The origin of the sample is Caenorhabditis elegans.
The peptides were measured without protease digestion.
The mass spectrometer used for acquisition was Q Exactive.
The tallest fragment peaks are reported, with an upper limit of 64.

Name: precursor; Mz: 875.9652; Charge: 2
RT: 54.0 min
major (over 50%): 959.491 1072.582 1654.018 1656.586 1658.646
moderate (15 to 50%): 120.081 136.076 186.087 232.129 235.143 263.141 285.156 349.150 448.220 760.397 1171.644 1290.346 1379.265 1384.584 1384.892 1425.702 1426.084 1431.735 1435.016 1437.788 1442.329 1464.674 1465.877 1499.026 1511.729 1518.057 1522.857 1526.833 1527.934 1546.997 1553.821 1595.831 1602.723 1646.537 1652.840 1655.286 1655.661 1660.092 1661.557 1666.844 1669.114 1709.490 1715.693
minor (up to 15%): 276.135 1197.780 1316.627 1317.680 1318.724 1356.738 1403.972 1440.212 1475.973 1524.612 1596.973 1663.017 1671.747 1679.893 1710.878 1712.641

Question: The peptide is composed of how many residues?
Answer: Length: 15 residues.

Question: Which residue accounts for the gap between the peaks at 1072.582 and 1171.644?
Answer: Observed 99.062, residue mass 99.068, matched to valine (V).

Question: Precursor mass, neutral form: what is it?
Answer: First m/z − 1.00728, then × 2: 1749.916 Da.

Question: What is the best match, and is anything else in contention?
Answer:
#1 FQNEKIQAIVGQYVN, firm, 99%

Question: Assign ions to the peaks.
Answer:
| m/z | ion |
|---|---|
| 120.081 | F immonium |
| 136.076 | Y immonium |
| 232.129 | y2 |
| 276.135 | b2 |
| 760.397 | b6 |
| 959.491 | b8 |
| 1072.582 | b9 |
| 1171.644 | b10 |
| 1356.738 | b12 |